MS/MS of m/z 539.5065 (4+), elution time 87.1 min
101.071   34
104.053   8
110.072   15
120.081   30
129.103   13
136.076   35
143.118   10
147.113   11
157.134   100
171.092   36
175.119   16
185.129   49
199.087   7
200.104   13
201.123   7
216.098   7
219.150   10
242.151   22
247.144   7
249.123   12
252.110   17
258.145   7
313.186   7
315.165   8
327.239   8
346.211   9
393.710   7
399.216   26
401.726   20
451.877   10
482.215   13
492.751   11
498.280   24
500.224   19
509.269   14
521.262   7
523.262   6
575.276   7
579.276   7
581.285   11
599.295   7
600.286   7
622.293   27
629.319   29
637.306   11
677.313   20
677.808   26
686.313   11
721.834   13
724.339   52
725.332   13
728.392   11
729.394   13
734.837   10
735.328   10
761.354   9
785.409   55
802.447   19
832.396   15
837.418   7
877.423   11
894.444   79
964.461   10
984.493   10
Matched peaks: imm(Q) 101.07, imm(H) 110.07, imm(F) 120.08, y1-H2O 129.10, imm(Y) 136.08, y1 147.11, b2 252.11, y2-NH3 258.15, y3 346.21, b4-H2O 482.22, b4 500.22, y4 509.27, b5-H2O 581.29, b5 599.30, y9²⁺ 600.29, y12-NH3²⁺ 734.84
Call: NHFTVAQSAHFDQYYAQK 90%
Modifications: none | Molecular formula: C98H135N27O29 | Precursor error: +2.3 ppm | Matched intensity: 22% | Backbone bonds with an ion: 7 of 17 | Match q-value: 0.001 | Stretches of unproven order: N1-H2, F3-T4, A6-A9, H10-Y14, A16-Q17
Another precursor seems to contribute: AIGLSNFNSR (2+), giving y1 175.12, b2 185.13, b3 242.15, y4 523.26, y5 637.31, y6 724.34, y7 837.42, y8 894.44

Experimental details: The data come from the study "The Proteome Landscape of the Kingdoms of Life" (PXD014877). Sample details: organism: Gallus gallus; fraction: high-pH fraction 7. enzyme=trypsin. The fragmentation method was HCD, and the measurements were made on Q Exactive.